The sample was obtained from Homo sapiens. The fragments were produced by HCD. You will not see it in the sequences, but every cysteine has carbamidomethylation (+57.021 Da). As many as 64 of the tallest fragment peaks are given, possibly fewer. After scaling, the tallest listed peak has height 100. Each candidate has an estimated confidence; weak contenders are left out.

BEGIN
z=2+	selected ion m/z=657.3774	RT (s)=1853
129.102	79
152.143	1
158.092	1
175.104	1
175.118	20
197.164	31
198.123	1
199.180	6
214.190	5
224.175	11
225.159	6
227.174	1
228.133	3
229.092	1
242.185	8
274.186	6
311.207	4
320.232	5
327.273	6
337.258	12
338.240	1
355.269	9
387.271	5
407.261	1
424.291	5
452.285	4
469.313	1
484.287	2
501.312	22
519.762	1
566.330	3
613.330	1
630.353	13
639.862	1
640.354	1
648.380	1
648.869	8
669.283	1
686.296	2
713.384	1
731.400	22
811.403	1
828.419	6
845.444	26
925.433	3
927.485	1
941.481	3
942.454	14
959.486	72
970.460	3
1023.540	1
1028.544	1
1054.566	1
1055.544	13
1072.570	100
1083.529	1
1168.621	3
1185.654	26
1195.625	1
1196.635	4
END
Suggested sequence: KIINNTENLVR
P(correct): 0.99
Formula: C56H100N18O18
Calculated monoisotopic mass: 1312.7463 Da
From protein: Phosphoserine aminotransferase (PSAT1, Q9Y617)
Neutral mass: 1312.740 Da
Stretches of unproven order: none
Assigned peaks:
175.118,y1 +R
274.186,y2 +V
387.271,y3 +L
501.312,y4 +N
630.353,y5 +E
731.400,y6 +T
845.444,y7 +N
959.486,y8 +N
1072.570,y9 +I
1185.654,y10 +I
242.185,b2 +KI
355.269,b3 +I
469.313,b4 +N
927.485,b8
158.092,y1-NH3
484.287,y4-NH3
613.330,y5-NH3
713.384,y6-H2O
828.419,y7-NH3
941.481,y8-H2O
942.454,y8-NH3
1054.566,y9-H2O
1055.544,y9-NH3
1168.621,y10-NH3
224.175,b2-H2O
225.159,b2-NH3
337.258,b3-H2O
338.240,b3-NH3
452.285,b4-NH3
566.330,b5-NH3
1023.540,b9-NH3
214.190,a2
327.273,a3
648.869,precursor-NH3^2
199.180,II-CO internal
227.174,II internal
228.133,IN internal
229.092,NN internal